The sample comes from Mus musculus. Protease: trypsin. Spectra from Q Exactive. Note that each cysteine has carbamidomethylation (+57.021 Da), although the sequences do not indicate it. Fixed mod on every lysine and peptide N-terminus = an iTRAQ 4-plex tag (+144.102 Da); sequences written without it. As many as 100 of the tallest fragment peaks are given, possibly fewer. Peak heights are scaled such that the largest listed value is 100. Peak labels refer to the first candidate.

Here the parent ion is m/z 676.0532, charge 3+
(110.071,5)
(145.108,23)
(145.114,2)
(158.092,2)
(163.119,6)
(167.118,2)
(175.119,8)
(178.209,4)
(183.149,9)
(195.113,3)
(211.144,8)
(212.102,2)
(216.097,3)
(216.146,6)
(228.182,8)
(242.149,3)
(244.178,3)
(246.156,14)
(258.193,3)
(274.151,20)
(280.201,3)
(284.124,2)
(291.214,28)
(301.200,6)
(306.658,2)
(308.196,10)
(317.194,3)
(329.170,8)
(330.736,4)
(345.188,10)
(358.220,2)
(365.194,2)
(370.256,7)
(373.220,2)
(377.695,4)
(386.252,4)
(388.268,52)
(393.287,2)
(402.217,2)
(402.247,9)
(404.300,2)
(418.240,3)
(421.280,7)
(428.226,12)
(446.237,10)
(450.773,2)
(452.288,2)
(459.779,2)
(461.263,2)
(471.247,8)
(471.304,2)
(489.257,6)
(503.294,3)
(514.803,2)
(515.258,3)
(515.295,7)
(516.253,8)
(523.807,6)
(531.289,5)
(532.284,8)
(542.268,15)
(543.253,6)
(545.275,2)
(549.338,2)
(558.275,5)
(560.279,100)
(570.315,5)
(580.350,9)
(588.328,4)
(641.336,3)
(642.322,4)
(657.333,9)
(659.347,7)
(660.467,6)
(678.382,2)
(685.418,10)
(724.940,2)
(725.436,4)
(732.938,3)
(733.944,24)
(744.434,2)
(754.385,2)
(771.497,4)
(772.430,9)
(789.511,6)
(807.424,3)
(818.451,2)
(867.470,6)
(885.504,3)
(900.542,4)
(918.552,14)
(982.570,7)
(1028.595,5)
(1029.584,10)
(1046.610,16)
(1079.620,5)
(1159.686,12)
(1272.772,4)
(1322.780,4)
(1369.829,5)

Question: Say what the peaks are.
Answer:
291.21 → y1
388.27 → y2
660.47 → y3
330.74 → y3^2
789.51 → y4
918.55 → y5
459.78 → y5^2
1046.61 → y6
523.81 → y6^2
1159.69 → y7
580.35 → y7^2
1272.77 → y8
1369.83 → y9
685.42 → y9^2
733.94 → y10^2
274.15 → b1
345.19 → b2
446.24 → b3
560.28 → b4
657.33 → b5
754.39 → b6
867.47 → b7
370.26 → y2-18
771.50 → y4-18
386.25 → y4-18^2
900.54 → y5-18
450.77 → y5-18^2
1028.60 → y6-18
1029.58 → y6-17
514.80 → y6-18^2
515.30 → y6-17^2
724.94 → y10-18^2
725.44 → y10-17^2
428.23 → b3-18
542.27 → b4-18
543.25 → b4-17
246.16 → a1
317.19 → a2
418.24 → a3
532.28 → a4
167.12 → internal-PP-28
183.15 → internal-PI-28
195.11 → internal-PP
211.14 → internal-PI
212.10 → internal-NP
216.10 → internal-TN
242.15 → internal-IQ
308.20 → internal-PPI
402.25 → internal-EK
421.28 → internal-PPII
452.29 → internal-PIIQ
531.29 → internal-EEK
549.34 → internal-PPIIQ
659.35 → internal-QEEK
678.38 → internal-PPIIQE
145.11 → intact tag

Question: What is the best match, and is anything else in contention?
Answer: EATNPPIIQEEKPK
Assignment confidence: firm, 99%
Competing matches: -

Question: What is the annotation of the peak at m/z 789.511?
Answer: m/z 789.511 is assigned as y4, that is, the last 4 residues (EKPK), charge 1+.

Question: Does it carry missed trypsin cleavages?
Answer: Zero.

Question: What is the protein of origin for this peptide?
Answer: Protein disulfide-isomerase A3 (Pdia3, P27773), residues 483 to 496.